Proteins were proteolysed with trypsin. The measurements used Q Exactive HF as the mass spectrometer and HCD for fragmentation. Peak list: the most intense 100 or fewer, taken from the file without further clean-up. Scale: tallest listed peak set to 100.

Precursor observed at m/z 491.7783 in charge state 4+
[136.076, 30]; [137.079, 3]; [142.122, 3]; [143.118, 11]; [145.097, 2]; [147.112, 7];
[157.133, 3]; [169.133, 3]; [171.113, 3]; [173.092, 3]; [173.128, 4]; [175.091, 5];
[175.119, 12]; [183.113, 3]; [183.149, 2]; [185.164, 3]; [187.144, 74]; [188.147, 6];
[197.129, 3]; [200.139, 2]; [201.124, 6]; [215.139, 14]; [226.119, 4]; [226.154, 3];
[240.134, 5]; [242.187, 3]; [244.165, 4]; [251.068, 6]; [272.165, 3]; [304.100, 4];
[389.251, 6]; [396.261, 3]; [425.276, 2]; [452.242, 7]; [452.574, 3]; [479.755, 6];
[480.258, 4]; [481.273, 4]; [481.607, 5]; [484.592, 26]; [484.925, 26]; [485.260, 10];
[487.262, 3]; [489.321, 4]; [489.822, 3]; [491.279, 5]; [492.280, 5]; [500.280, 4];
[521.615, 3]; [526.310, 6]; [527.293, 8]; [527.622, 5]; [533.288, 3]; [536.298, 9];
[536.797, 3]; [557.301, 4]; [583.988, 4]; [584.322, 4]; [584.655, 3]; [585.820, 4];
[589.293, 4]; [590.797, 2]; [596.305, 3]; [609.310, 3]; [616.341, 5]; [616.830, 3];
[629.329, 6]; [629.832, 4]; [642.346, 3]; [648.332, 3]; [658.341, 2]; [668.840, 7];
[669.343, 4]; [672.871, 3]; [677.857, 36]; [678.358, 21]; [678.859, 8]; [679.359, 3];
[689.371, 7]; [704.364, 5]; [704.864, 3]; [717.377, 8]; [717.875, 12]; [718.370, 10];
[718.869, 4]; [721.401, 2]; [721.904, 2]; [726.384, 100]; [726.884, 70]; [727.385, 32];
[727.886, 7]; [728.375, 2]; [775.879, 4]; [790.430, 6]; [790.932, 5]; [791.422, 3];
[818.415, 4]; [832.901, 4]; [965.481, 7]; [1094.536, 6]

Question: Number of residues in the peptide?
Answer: 19 residues.

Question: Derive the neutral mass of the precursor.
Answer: By the relation M = (m/z − 1.00728) × 4, M is 1963.084 Da.

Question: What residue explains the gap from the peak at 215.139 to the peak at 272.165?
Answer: They sit 57.026 apart, and that matches glycine (G) (residue mass 57.021).

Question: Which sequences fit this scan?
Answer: TLGIKPPGEISGRTPSPTR (99%)

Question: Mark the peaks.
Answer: [(143.118, "internal-LG-CO"), (171.113, "internal-LG"), (173.128, "internal-IS-CO"), (175.119, "y1"), (183.113, "internal-IS-H2O"), (187.144, "a2"), (188.147, "a2 isotope"), (197.129, "b2-H2O"), (201.124, "internal-IS"), (215.139, "b2"), (226.154, "internal-KP"), (242.187, "internal-IK"), (244.165, "a3"), (272.165, "b3"), (396.261, "internal-GIKP"), (452.242, "y13+++"), (452.574, "y13+++ isotope"), (479.755, "y9++"), (480.258, "y9++ isotope"), (484.592, "y14+++"), (484.925, "y14+++ isotope"), (485.260, "y14+++ 2nd isotope"), (527.293, "y15+++"), (527.622, "y15+++ isotope"), (536.298, "y10++"), (536.797, "y10++ isotope"), (557.301, "y5"), (583.988, "y17+++"), (584.322, "y17+++ isotope"), (584.655, "y17+++ 2nd isotope"), (629.329, "y12++"), (629.832, "y12++ isotope"), (658.341, "y6"), (668.840, "y13-H2O++"), (669.343, "y13-H2O++ isotope"), (677.857, "y13++"), (678.358, "y13++ isotope"), (678.859, "y13++ 2nd isotope"), (679.359, "y13++ 3rd isotope"), (717.377, "y14-H2O++"), (717.875, "y14-NH3++"), (726.384, "y14++"), (726.884, "y14++ isotope"), (727.385, "y14++ 2nd isotope"), (727.886, "y14++ 3rd isotope"), (790.430, "y15++"), (790.932, "y15++ isotope")]

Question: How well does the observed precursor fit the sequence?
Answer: Calculation gives m/z 491.7785, hence an error of -0.5 ppm.